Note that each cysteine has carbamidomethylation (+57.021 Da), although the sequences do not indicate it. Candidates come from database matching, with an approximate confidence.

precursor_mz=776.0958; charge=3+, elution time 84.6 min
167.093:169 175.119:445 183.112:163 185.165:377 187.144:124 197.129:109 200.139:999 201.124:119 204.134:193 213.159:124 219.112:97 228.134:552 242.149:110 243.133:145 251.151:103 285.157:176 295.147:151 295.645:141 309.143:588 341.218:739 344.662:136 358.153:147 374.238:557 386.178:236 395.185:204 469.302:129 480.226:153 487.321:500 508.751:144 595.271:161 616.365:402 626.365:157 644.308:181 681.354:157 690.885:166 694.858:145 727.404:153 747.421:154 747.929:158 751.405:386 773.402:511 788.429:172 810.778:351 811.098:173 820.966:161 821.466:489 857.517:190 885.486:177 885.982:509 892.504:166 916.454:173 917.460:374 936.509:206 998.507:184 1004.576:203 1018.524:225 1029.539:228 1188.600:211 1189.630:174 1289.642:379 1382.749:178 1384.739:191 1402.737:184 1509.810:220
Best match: NILLWNGLLTDDTLQELGLGK, 99%
Error: +3.2 ppm; Bonds covered: 10 of 20; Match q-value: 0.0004; Measured neutral mass: 2325.266 Da; Order not shown by the fragments: N1-I2, L4-L8, D11-T13, L14-Q15, G18-L19, G20-K21
Marked peaks:
a_2	200.139
b_3	341.218
y_4	374.238
b_2	228.134
y_5	487.321
y_6	616.365
y_12	1289.642
y_11	1188.600
y_2	204.134
y_13-H2O	1384.739
y_8	857.517
y_13	1402.737
internal-NGL	285.157
y_7-NH3	727.404
internal-WNG	358.153

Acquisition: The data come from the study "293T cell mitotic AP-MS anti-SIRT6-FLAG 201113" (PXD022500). Biological source: Homo sapiens. Sample details: strain: HEK293T; material: cells; treatment: paclitaxel (mitotic arrest); time: mitosis; medium: DMEM with 10% fetal bovine serum; extract: anti-FLAG immunoprecipitation, in-gel digest. Proteins were cut into peptides with trypsin. Fragmentation was carried out by HCD, with Q Exactive HF as the instrument.